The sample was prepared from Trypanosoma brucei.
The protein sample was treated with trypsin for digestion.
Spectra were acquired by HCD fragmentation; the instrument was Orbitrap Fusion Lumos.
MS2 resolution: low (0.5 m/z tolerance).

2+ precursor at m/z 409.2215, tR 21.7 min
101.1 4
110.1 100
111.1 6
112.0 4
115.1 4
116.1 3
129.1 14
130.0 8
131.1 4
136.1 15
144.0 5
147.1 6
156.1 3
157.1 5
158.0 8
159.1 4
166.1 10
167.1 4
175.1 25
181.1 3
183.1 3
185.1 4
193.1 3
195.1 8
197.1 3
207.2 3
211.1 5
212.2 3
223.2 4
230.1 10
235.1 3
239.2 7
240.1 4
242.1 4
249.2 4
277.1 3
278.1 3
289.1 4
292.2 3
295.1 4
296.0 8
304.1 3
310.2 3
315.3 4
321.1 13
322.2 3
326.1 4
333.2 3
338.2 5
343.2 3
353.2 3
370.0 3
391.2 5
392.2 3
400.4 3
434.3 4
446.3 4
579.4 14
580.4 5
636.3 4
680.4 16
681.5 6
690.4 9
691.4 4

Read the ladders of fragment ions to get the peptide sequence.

The precursor sits at m/z 409.2215 with charge 2+, so the neutral mass is 816.428 Da.

With water plus a proton (19.018) as the starting point, the y ladder from the C-terminus reads:
y1 175.1: +156.1 = R
y2 338.2: +163.1 = Y
y ion 579.4: +241.2 = tentatively K/Q + L/I, order unknown
y ion 680.4: +101.0 = T
Step from the last y ion to MH+: 137.0 = H

Here is the b series, read from the N-terminus and starting from a proton (1.007):
b2 239.2: +238.2 = tentatively H + T, order unknown
b3 296.0: +56.8 = G

From b 296.0, y 338.2 and the neutral mass: 184.2 = tentatively A + L/I, or P + S, order unknown

From these steps alone: HTG(184.2 Da)YR.

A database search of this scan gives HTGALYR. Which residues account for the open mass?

- AL: calculated 184.121, observed 184.2
Whole peptide: calculated 816.424 Da, measured 816.428.

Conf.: probable
Fragment ions: imm(Y) (136.1) | y1-H2O (157.1) | y1-NH3 (158.0) | y1 (175.1) | a2 (211.1) | b2 (239.2) | b3 (296.0) | y2-NH3 (321.1) | y2 (338.2) | y3-NH3 (434.3) | y5 (579.4) | y5 M+1 (580.4) | y6 (680.4) | y6 M+1 (681.5)